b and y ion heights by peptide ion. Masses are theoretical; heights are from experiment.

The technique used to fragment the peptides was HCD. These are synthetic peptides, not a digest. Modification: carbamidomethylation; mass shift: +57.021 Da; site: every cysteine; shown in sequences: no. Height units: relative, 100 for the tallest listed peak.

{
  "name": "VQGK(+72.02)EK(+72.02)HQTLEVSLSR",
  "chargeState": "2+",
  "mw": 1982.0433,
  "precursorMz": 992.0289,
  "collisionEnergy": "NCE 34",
  "ions": {"175.119": [60.3, "y1"], "228.134": [38.3, "b2"], "462.267": [43.3, "y4"], "585.317": [26.2, "y10 2+"], "685.375": [20.4, "y11 2+"], "690.378": [22.4, "y6"], "849.955": [18.1, "y13 2+"], "878.465": [46.2, "y14 2+"], "904.510": [54.8, "y8"], "951.489": [19.2, "b7"], "1032.568": [64.4, "y9"], "1169.627": [100.0, "y10"], "1369.743": [37.5, "y11"], "1498.786": [38.6, "y12"], "1755.924": [25.8, "y14"]}
}

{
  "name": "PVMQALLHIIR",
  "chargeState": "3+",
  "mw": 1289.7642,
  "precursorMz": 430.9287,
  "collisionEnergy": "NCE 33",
  "ions": {"175.119": [46.2, "y1"], "197.128": [29.8, "b2"], "269.677": [34.8, "y4 2+"], "288.203": [22.3, "y2"], "326.219": [11.5, "y5 2+"], "328.169": [9.0, "b3"], "401.287": [50.1, "y3"], "418.279": [7.4, "y7 2+"], "456.228": [10.0, "b4"], "527.265": [15.4, "b5"], "538.346": [80.2, "y4"], "547.829": [10.3, "y9 2+"], "640.349": [4.5, "b6"], "651.430": [63.0, "y5"], "764.514": [50.0, "y6"], "835.551": [100.0, "y7"], "963.610": [41.8, "y8"]}
}

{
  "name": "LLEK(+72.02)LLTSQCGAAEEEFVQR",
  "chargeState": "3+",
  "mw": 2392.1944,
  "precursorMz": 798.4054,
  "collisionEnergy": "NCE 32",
  "ions": {"175.119": [78.1, "y1"], "227.175": [57.2, "b2"], "275.161": [1.1, "y4 2+"], "303.178": [27.8, "y2"], "356.218": [9.1, "b3"], "391.755": [7.5, "b6 2+"], "402.246": [23.3, "y3"], "442.279": [7.8, "b7 2+"], "549.314": [46.7, "y4"], "556.334": [57.2, "b4"], "669.418": [40.9, "b5"], "678.357": [18.6, "y5"], "755.833": [14.9, "y13 2+"], "782.502": [29.5, "b6"], "793.908": [3.4, "b14 2+"], "807.400": [61.9, "y6"], "936.442": [100.0, "y7"], "970.582": [7.9, "b8"], "1007.479": [65.5, "y8"], "1078.516": [8.9, "y9"], "1135.538": [56.9, "y10"]}
}

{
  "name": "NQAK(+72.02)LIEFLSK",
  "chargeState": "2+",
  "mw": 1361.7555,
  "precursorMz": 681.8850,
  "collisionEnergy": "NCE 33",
  "ions": {"147.113": [21.2, "y1"], "234.145": [52.5, "y2"], "243.109": [100.0, "b2"], "314.146": [51.8, "b3"], "347.229": [26.7, "y3"], "494.297": [52.2, "y4"], "514.262": [14.5, "b4"], "525.316": [3.3, "y8 2+"], "623.340": [50.0, "y5"], "736.424": [64.8, "y6"], "740.430": [3.1, "b6"], "849.508": [85.9, "y7"], "869.473": [1.6, "b7"], "1049.624": [63.1, "y8"], "1120.661": [82.8, "y9"]}
}

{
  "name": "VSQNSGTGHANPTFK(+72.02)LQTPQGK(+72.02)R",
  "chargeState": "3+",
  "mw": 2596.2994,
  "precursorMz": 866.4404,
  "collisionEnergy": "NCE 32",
  "ions": {"175.119": [49.6, "y1"], "187.108": [19.1, "b2"], "315.166": [10.9, "b3"], "329.188": [27.2, "y5 2+"], "379.711": [5.6, "y6 2+"], "429.209": [1.2, "b4"], "432.257": [20.6, "y3"], "527.239": [15.6, "b11 2+"], "560.315": [9.2, "y4"], "657.368": [100.0, "y5"], "673.875": [4.1, "y10 2+"], "699.823": [3.0, "b14 2+"], "731.332": [1.8, "b8"], "758.416": [67.6, "y6"], "856.424": [17.2, "b16 2+"], "868.391": [16.4, "b9"], "886.474": [69.6, "y7"], "920.453": [7.8, "b17 2+"], "939.428": [4.2, "b10"], "962.505": [4.0, "y16 2+"], "970.977": [3.1, "b18 2+"], "999.558": [67.8, "y8"], "1053.471": [28.9, "b11"], "1085.056": [9.1, "y19 2+"], "1112.043": [16.9, "b21 2+"], "1142.078": [1.9, "y20 2+"], "1199.674": [11.9, "y9"], "1206.107": [1.4, "y21 2+"], "1249.623": [25.3, "y22 2+"], "1251.571": [5.8, "b13"], "1346.743": [8.9, "y10"], "1398.640": [5.8, "b14"], "1447.790": [2.1, "y11"], "1544.843": [15.0, "y12"], "1598.756": [6.3, "b15"], "1658.886": [4.8, "y13"], "1839.898": [2.5, "b17"], "1924.004": [1.9, "y16"]}
}

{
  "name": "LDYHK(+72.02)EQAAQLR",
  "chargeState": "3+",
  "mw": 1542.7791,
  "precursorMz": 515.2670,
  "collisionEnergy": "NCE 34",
  "ions": {"175.119": [37.7, "y1"], "208.634": [1.4, "y3 2+"], "229.118": [20.7, "b2"], "244.153": [1.9, "y4 2+"], "288.203": [21.9, "y2"], "365.182": [2.3, "b5 2+"], "416.262": [44.7, "y3"], "429.703": [8.5, "b6 2+"], "487.299": [100.0, "y4"], "493.733": [7.7, "b7 2+"], "508.280": [1.9, "y8 2+"], "529.241": [10.9, "b4"], "529.251": [10.9, "b8 2+"], "558.336": [91.9, "y5"], "576.810": [40.2, "y9 2+"], "658.341": [15.7, "y10 2+"], "686.394": [40.6, "y6"], "715.855": [31.9, "y11 2+"], "729.357": [13.5, "b5"], "815.437": [43.0, "y7"], "858.399": [25.3, "b6"], "986.458": [8.8, "b7"], "1015.553": [58.5, "y8"], "1057.495": [2.5, "b8"], "1152.612": [4.1, "y9"]}
}

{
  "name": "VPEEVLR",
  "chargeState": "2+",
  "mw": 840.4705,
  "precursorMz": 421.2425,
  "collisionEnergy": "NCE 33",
  "ions": {"175.119": [70.1, "y1"], "197.128": [1.5, "b2"], "288.203": [99.4, "y2"], "326.171": [1.6, "b3"], "387.271": [100.0, "y3"]}
}